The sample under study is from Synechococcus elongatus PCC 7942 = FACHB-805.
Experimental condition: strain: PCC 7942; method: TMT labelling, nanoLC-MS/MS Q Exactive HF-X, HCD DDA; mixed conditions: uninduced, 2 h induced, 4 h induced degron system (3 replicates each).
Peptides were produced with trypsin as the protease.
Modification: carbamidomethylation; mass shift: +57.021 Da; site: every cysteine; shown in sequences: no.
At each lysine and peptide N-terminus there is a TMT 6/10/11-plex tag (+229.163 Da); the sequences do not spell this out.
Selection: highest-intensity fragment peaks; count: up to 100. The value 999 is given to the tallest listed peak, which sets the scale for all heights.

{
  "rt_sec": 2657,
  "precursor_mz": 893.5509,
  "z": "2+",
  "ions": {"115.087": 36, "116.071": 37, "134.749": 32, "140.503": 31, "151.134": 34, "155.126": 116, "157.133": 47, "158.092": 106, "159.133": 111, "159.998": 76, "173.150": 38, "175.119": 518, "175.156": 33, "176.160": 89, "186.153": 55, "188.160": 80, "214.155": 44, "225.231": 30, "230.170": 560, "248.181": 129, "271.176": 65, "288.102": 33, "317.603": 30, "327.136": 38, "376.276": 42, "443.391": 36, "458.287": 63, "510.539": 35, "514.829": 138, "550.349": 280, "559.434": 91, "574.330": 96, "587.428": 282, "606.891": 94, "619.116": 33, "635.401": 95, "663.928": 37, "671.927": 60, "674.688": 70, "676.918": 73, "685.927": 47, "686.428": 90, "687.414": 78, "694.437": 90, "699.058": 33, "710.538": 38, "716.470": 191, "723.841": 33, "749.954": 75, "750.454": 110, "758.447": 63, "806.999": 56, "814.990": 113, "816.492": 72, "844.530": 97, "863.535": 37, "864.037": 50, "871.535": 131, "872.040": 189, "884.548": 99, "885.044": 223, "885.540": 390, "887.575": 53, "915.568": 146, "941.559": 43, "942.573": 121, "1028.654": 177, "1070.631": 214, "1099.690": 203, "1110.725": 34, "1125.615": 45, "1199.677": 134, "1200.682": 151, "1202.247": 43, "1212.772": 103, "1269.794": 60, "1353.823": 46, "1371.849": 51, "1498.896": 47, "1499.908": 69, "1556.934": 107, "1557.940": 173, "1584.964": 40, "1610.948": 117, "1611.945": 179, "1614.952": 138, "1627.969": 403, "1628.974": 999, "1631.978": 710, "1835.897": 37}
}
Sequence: KEQALALGTQLR - confident, 99%
Mods: only the fixed ones | Chemical formula: C73[13C]8H142N20[15N]2O22 | Calculated monoisotopic mass: 1785.0878 Da | Explained intensity: 49% | Bonds covered: 11 of 11 | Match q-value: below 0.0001 | Observed mass: 1785.087 Da | Order not fixed by the main ion series: none
Annotation: y1-NH3 at 158.092; y1 at 175.119; cleaved tag at 230.170; y2-NH3 at 271.176; b6^2 at 550.349; a1 at 559.434; y5 at 574.330; b1 at 587.428; b7^2 at 606.891; b8^2 at 635.401; b9-H2O^2 at 676.918; b9^2 at 685.927; y6 at 687.414; b2 at 716.470; b10^2 at 749.954; b10^2 13C at 750.454; y7 at 758.447; b3 at 844.530; y8 at 871.535; prec-H2O^2 at 884.548; prec-NH3^2 at 885.044; prec-NH3^2 13C at 885.540; a4 at 887.575; b4 at 915.568; y9 at 942.573; b5 at 1028.654; y10 at 1070.631; b6 at 1099.690; y11 at 1199.677; y11 13C at 1200.682; b7 at 1212.772; b8 at 1269.794; b9-NH3 at 1353.823; b10 at 1498.896; b10 13C at 1499.908